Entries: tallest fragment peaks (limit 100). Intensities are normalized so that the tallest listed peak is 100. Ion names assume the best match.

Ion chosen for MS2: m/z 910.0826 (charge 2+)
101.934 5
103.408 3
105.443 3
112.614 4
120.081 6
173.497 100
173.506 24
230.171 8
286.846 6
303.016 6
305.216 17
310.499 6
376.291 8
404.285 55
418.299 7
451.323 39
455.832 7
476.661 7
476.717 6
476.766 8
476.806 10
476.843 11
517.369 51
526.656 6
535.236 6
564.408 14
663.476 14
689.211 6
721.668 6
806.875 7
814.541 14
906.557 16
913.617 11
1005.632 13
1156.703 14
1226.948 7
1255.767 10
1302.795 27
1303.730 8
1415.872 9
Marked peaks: cleaved tag (305.216), a1 (376.291), b1 (404.285), y1 (451.323), b2 (517.369), y2 (564.408), y3 (663.476), b5 (814.541), y5 (906.557), b6 (913.617), y6 (1005.632), b8 (1156.703), b9 (1255.767), y9 (1302.795)
Candidate peptides:
#1 (+304.21)-VLPSIVNEVLK(+304.21) | very strong
Mods: a TMTpro tag on the N-terminus and a TMTpro tag on K11
Elemental formula: C72[13C]14H149N15[15N]4O22
Intensity explained: 52%
Bonds covered: 7 of 10
Protein: Prohibitin-2 (Phb2, O35129)
Residues: 132-142
Protein's organism: Mus musculus
Precursor neutral mass: 1818.151 Da
Stretches of unproven order: P3-I5, N7-E8

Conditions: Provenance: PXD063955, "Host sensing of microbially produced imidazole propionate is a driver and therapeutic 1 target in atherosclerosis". This sample is of Mus musculus origin. The peptides come from proteins digested with trypsin. For these measurements the instrument was Orbitrap Fusion and fragmentation was done by HCD.